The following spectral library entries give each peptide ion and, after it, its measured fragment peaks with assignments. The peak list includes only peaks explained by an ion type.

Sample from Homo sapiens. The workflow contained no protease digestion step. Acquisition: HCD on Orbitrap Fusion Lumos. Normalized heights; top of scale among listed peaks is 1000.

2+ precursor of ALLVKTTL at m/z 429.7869
132.102	108 = y1
157.134	1000 = a2
185.129	422 = b2
185.165	100 = int. LV-CO
199.181	86 = int. LL-CO
203.103	65 = int. TT
213.160	48 = int. LV
215.139	84 = y2-H2O
227.175	38 = int. LL
228.171	133 = int. VK
230.150	38 = int. KT
233.150	34 = y2
298.213	69 = b3
329.218	54 = int. VKT
334.198	46 = y3
341.255	94 = int. LVK
442.303	193 = int. LVKT
444.282	39 = y4-H2O
462.292	449 = y4
543.350	126 = y5-H2O
561.361	378 = y5
656.435	51 = y6-H2O
674.445	347 = y6
Confidence in the match: confident, 99%